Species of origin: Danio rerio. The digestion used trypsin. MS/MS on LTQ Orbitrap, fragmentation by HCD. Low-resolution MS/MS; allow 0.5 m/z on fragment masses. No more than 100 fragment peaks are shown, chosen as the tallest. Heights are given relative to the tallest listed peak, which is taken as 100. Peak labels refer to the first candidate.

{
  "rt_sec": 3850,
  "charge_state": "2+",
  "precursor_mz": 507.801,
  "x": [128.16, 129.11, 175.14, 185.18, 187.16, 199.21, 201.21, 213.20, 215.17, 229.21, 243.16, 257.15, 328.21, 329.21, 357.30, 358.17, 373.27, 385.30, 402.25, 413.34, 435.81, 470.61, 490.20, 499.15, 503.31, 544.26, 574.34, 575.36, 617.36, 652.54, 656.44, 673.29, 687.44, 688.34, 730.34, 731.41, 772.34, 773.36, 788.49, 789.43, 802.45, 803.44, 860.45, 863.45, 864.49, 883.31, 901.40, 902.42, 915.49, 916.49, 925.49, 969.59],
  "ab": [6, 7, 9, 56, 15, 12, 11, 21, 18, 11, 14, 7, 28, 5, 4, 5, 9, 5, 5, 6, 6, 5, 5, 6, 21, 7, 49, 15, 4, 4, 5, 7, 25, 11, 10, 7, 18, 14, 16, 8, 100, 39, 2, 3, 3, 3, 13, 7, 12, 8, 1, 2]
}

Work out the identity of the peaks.
175.14 y1 +R | 402.25 y3 +IN | 503.31 y4 +T | 574.34 y5 +A | 687.44 y6 +I | 802.45 y7 +D | 915.49 y8 +L | 213.20 b2 +VL | 328.21 b3 +D | 385.30 y3-NH3 | 243.16 y4-H2O++ | 185.18 a2 | 413.34 a4 | 575.36 y5 isotope | 688.34 y6 isotope | 803.44 y7 isotope | 916.49 y8 isotope

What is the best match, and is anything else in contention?
1. VLDIATINR	confident, 99%

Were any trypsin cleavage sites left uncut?
None.

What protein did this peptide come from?
UDP glucuronosyltransferase 5 family, polypeptide F1 (ugt5f1, F1QKG3), residues 441 to 449.

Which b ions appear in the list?
b2 and b3.